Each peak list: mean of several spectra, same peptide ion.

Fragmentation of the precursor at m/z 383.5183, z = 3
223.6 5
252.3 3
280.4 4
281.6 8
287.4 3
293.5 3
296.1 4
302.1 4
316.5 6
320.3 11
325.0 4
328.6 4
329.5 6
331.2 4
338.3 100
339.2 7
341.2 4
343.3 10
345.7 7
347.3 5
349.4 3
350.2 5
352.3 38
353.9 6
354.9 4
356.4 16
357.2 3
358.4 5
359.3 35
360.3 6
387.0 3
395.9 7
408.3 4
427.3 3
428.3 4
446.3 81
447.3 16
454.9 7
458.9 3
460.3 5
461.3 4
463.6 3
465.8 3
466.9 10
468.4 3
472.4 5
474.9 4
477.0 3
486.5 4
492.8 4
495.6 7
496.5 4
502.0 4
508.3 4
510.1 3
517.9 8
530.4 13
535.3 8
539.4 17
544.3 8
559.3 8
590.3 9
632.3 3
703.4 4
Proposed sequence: ASHM(ox)FLSPDK
Match confidence: 99%
Molecular formula: C50H77N13O16S; Theoretical neutral mass: 1147.5332 Da; Matched intensity: 40%; Bonds covered: 4 of 9; Species: Escherichia coli; Residues whose order the peaks leave open: S2-F5, P8-K10
Assigned peaks: 343.3 -> b6-H2O++, 352.3 -> b6++, 359.3 -> y3+, 360.3 -> y3+ M+1, 446.3 -> y4+, 447.3 -> y4+ M+1, 530.4 -> y9-H2O++, 539.4 -> y9++, 559.3 -> y5+, 590.3 -> b5+, 703.4 -> b6+

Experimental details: The sample under study is from Escherichia coli. How were the ions fragmented? By CID. Fragment masses are of low resolution, good to about 0.5 m/z.